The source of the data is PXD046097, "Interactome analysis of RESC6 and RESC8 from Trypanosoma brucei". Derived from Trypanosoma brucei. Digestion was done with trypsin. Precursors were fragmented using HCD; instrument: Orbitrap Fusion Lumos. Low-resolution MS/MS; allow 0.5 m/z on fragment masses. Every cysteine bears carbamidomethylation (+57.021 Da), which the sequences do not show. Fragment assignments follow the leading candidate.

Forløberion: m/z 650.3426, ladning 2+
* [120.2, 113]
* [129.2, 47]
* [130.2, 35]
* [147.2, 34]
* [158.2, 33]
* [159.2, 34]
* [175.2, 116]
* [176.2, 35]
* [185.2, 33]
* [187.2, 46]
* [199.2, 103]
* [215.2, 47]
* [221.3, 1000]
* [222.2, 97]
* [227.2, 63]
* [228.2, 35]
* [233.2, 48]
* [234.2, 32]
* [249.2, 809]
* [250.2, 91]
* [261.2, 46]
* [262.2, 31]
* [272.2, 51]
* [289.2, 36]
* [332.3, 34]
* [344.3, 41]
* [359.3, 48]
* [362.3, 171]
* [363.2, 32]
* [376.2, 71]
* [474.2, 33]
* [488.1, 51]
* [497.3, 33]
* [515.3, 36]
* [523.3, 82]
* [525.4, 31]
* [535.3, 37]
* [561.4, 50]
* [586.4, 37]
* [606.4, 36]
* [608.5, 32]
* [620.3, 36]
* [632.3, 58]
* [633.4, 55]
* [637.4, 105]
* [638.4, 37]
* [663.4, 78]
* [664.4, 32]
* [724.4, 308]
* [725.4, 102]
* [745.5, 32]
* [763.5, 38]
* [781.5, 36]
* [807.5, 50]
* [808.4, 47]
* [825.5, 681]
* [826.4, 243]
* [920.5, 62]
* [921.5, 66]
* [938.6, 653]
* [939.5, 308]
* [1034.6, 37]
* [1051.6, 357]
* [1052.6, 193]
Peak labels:
ion	m/z
y1 +R	175.2
y2 +N	289.2
y3 +S	376.2
y4 +F	523.3
y5 +N	637.4
y6 +S	724.4
y7 +T	825.5
y8 +L	938.6
y9 +I	1051.6
b2 +TF	249.2
b3 +I	362.3
b6 +LTS	663.4
y1-NH3	158.2
y2-NH3	272.2
y3-NH3	359.3
y5-NH3	620.3
y7-H2O	807.5
y8-H2O	920.5
y8-NH3	921.5
y9-NH3	1034.6
b3-H2O	344.3
a2	221.3
Imm-F	120.2
b3 iso1	363.2
y5 iso1	638.4
b6 iso1	664.4
y6 iso1	725.4
y7 iso1	826.4
y8 iso1	939.5
y9 iso1	1052.6
Proposed peptide: TFILTSNFSNR 99%
PTMs: none
Molecular formula: C58H90N16O18
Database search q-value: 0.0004
Protein match: Uncharacterized protein (Tb10.26.0630, Q389K6)
Position in protein: 142-152
Measured neutral mass: 1298.671 Da
Stretches of unproven order: T1-F2